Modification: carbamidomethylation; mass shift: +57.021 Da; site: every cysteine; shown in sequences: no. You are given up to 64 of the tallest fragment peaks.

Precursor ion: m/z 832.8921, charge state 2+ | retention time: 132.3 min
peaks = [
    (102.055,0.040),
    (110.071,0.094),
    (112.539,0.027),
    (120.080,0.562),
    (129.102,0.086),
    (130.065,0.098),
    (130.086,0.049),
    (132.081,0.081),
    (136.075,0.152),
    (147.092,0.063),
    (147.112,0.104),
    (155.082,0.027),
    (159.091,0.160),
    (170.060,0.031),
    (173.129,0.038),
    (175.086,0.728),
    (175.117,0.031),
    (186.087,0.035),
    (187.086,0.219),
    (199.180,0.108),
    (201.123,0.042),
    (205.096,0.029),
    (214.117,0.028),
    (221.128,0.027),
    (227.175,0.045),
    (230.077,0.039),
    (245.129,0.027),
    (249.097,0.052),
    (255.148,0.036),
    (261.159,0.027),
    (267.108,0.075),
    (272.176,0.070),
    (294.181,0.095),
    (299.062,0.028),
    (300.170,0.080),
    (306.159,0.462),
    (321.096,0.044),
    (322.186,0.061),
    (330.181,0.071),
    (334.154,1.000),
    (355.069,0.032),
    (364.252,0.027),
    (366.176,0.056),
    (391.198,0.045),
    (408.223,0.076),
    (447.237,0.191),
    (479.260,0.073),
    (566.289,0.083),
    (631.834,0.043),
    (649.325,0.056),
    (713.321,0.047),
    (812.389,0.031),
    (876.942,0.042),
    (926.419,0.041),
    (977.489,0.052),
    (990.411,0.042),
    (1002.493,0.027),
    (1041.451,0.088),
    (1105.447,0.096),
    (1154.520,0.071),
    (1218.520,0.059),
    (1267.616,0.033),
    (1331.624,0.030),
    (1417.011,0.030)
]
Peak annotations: 147.112 y1 +K; 294.181 y2 +F; 408.223 y3 +N; 479.260 y4 +A; 566.289 y5 +S; 713.321 y6 +M(ox); 1105.447 y9 +DNY; 1331.624 y11 +LI; 334.154 b2 +FW; 447.237 b3 +L; 129.102 y1-H2O; 130.086 y1-NH3; 391.198 y3-NH3; 649.325 y6-CH4SO; 812.389 y7-CH4SO; 306.159 a2; 186.087 int(AN); 199.180 int(LI-CO); 227.175 int(LI); 230.077 int(DN); 272.176 int(WL-CO); 300.170 int(WL); 120.080 Imm-F; 136.075 Imm-Y; 159.091 Imm-W
Candidate peptides:
  FWLIDNYM(ox)SANFK | high
Modifications: oxidation on M8; Theoretical neutral mass: 1663.7705 Da; Error: -0.5 ppm; Explained intensity: 59%

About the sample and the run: Organism: Saccharomycopsis capsularis. Experimental condition: strain: CBS 5064; material: cells; treatment: sporulation conditions; medium: YM agar; time: 24 days at 25 °C. Enzyme used for proteolysis: trypsin. MS instrument: Q Exactive | fragmentation: HCD.